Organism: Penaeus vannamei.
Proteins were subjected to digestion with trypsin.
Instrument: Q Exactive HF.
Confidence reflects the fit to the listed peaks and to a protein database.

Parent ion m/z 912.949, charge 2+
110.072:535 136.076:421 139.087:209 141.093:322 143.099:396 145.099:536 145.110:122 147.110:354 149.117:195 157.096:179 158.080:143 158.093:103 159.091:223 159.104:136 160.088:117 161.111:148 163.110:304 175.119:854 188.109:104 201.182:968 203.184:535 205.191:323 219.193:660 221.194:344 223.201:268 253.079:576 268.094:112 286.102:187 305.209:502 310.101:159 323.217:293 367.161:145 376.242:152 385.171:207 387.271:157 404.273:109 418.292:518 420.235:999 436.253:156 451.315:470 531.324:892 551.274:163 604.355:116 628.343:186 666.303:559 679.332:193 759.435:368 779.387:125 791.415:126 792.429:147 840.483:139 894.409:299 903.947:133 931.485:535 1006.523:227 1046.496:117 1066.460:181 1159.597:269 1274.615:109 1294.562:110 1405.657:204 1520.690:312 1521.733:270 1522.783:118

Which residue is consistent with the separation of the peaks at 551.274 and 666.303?
Gap of 115.029 observed, consistent with residue mass 115.027 for aspartate (D).

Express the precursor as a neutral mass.
M = (m/z − 1.00728) × 2 = 1823.883 Da.

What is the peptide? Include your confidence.
[iTRAQ8plex]-DMDLDGDLDALTAR (firm, 99%)

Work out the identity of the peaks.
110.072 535 n/a
136.076 421 n/a
139.087 209 n/a
141.093 322 n/a
143.099 396 n/a
145.099 536 n/a
145.110 122 n/a
147.110 354 n/a
149.117 195 n/a
157.096 179 n/a
158.080 143 n/a
158.093 103 y1-17
159.091 223 n/a
159.104 136 n/a
160.088 117 n/a
161.111 148 n/a
163.110 304 n/a
175.119 854 y1
188.109 104 n/a
201.182 968 n/a
203.184 535 n/a
205.191 323 n/a
219.193 660 n/a
221.194 344 n/a
223.201 268 n/a
253.079 576 n/a
268.094 112 n/a
286.102 187 n/a
305.209 502 whole tag
310.101 159 n/a
323.217 293 n/a
367.161 145 n/a
376.242 152 n/a
385.171 207 n/a
387.271 157 n/a
404.273 109 n/a
418.292 518 n/a
420.235 999 b1
436.253 156 n/a
451.315 470 n/a
531.324 892 y5
551.274 163 b2
604.355 116 n/a
628.343 186 y6-18
666.303 559 b3
679.332 193 n/a
759.435 368 y7
779.387 125 b4
791.415 126 n/a
792.429 147 n/a
840.483 139 n/a
894.409 299 b5
903.947 133 p-18(2+)
931.485 535 y9
1006.523 227 n/a
1046.496 117 y10
1066.460 181 b7
1159.597 269 y11
1274.615 109 y12
1294.562 110 b9
1405.657 204 y13
1520.690 312 n/a
1521.733 270 n/a
1522.783 118 n/a

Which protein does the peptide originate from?
VCBS repeat-containing protein (C7M84_000906, A0A423TV85), residues 170 to 183; the same sequence is also encoded elsewhere (other genes: 1).

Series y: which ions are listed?
y1, y5, y7, y9, y10, y11, y12 and y13.

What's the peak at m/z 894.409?
m/z 894.409 is assigned as b5, that is, the first 5 residues (DMDLD), charge 1+.